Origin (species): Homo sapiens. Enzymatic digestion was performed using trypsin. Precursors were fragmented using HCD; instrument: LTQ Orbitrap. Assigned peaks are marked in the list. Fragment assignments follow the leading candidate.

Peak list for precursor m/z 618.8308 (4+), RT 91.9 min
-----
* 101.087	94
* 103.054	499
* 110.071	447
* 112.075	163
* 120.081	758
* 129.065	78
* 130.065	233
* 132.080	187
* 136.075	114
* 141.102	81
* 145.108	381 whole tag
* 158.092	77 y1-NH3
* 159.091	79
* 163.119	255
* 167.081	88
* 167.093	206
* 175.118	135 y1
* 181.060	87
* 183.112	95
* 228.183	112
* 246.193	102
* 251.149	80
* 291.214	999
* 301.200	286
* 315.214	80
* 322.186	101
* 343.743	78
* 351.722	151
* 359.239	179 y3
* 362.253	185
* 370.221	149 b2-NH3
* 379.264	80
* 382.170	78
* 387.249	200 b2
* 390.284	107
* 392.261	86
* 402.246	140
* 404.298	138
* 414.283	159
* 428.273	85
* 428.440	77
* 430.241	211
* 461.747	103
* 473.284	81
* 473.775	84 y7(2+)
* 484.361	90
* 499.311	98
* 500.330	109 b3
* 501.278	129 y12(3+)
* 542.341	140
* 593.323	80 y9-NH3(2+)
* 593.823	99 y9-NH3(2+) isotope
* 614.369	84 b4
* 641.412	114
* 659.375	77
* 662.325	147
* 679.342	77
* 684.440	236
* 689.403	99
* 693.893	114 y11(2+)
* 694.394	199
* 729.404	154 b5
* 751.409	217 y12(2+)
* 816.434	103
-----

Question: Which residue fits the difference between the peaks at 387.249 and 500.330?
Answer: The gap comes to 113.081. The residue that fits is leucine or isoleucine (L/I), residue mass 113.084.

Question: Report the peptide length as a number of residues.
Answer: Its length is 19 residues.

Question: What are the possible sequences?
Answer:
1) NK(+144.10)LNDLEDALQQAK(+144.10)EDLAR, probability 90%

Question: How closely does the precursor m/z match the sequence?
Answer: Expected m/z 618.8379; deviation -11.4 ppm.